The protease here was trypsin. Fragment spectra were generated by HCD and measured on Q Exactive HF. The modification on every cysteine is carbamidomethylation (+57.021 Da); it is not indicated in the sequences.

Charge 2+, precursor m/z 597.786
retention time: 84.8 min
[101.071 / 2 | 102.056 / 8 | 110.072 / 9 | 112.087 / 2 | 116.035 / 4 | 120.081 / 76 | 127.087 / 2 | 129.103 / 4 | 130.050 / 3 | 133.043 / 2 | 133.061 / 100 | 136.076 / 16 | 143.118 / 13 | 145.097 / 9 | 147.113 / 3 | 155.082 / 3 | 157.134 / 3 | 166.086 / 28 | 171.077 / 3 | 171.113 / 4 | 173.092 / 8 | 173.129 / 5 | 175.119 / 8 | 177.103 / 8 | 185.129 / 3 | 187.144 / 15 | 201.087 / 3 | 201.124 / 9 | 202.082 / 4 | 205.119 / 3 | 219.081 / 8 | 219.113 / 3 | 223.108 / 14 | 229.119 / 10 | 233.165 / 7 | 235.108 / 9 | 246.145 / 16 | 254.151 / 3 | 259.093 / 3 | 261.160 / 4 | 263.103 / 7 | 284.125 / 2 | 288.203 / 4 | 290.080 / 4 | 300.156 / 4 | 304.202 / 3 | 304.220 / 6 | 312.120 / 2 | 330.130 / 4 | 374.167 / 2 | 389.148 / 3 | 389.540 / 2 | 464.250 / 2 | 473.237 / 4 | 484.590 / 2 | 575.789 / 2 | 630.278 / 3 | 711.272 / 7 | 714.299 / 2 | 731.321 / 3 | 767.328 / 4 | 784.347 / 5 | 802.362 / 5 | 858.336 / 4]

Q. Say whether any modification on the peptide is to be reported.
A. No, nothing to report.

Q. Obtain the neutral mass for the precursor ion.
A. Mass (neutral) 1193.557 Da, computed as (m/z − 1.00728) × 2.

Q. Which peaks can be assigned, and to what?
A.
- y1, 133.061
- imm. F, 120.081
- y2, 246.145
- y2-NH3, 229.119
- a2, 145.097
- imm. E, 102.056
- b2, 173.092
- internal FI-CO, 233.165
- b8-H2O, 784.347
- b8, 802.362
- internal SN, 202.082
- internal FI, 261.160
- b5, 473.237
- y1-NH3, 116.035
- internal EEA, 330.130
- internal EA, 201.087
- internal EE, 259.093
- b7, 731.321
- b2-H2O, 155.082
- internal AF, 219.113
- y4, 464.250
- b4, 374.167
- b7-NH3, 714.299
- internal EEA-H2O, 312.120

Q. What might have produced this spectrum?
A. TASNVEEAFIN
How sure: confident
Next best: none found

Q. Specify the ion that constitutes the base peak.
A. At m/z 133.061 the ion is y1, which denotes the last residue (N), charge 1+.

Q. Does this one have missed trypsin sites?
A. There are none.

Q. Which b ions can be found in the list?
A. b2, b4, b5, b7 and b8.

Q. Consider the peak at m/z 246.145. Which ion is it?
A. The peak at m/z 246.145 comes from y2, that is, the last 2 residues (IN), charge 1+.